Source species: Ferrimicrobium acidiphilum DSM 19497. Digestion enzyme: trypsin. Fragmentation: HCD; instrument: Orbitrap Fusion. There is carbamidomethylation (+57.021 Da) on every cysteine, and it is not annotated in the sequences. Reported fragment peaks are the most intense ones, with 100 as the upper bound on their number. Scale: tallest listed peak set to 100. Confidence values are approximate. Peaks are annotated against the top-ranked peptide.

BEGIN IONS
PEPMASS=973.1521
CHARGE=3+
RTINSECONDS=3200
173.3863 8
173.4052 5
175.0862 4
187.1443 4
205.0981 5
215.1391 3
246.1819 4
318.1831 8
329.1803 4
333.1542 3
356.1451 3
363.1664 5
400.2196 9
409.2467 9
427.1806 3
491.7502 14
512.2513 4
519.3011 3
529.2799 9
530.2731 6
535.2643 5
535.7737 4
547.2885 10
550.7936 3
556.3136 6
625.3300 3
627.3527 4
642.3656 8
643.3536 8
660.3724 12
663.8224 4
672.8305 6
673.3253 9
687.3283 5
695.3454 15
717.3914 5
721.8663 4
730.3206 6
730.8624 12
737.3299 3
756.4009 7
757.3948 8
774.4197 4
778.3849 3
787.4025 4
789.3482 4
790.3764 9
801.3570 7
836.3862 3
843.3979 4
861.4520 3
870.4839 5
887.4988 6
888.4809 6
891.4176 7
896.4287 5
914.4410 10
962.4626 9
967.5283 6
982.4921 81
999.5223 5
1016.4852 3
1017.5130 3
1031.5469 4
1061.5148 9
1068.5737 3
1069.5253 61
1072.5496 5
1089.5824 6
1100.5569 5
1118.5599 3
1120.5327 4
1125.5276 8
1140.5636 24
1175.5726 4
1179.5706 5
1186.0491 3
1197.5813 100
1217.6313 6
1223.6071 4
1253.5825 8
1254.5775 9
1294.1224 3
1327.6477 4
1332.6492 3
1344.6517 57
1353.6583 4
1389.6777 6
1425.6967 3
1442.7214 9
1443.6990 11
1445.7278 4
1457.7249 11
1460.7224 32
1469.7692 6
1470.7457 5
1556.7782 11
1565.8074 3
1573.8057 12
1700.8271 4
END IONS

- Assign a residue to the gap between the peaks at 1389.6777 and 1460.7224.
  The observed gap, 71.0447, agrees with the residue mass of alanine (A), 71.0371.

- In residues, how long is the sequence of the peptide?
  It has 27 residues.

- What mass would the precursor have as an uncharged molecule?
  Subtract 1.00728 from the m/z and multiply the result by 3: 2916.434 Da.

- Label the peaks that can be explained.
  1197.58 is y11 | 982.49 is y8 | 1069.53 is y9 | 1344.65 is y12 | 1460.72 is b14 | 1140.56 is y10 | 491.75 is y8++ | 1573.81 is b15 | 660.37 is b6 | 1457.72 is y13 | 1443.70 is b14-NH3 | 1556.78 is b15-NH3 | 547.29 is b5 | 529.28 is b5-H2O | 400.22 is b4 | 1442.72 is b14-H2O | 409.25 is y3 | 757.39 is b8-NH3 | 642.37 is b6-H2O | 643.35 is b6-NH3 | 318.18 is internal FLG | 756.40 is y6 | 672.83 is y12++ | 556.31 is y4 | 1217.63 is b11 | 1389.68 is b13 | 1089.58 is b10 | 887.50 is b9 | 870.48 is b9-NH3 | 1072.55 is b10-NH3 | 535.26 is y9++ | 1179.57 is y11-H2O | 205.10 is internal FG | 363.17 is internal FGAS | 717.39 is b7 | 329.18 is b3 | 774.42 is b8 | 627.35 is y5 | 663.82 is y12-H2O++ | 187.14 is a2 | 1120.53 is y21-H2O++ | 1700.83 is y16 | 246.18 is y2 | 215.14 is b2 | 356.15 is internal PEE | 1332.65 is b12 | 427.18 is internal PEEA | 333.15 is internal NAF

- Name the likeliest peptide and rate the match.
  TLNAFLGGLW[+15.9949]QDGALFGASPEEAFYVK
Confidence: 90%

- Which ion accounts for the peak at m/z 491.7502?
  What appears at m/z 491.7502 is y8++, namely the last 8 residues (PEEAFYVK), charge 2+.

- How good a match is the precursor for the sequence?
  +0.4 ppm, based on a calculated m/z of 973.1517.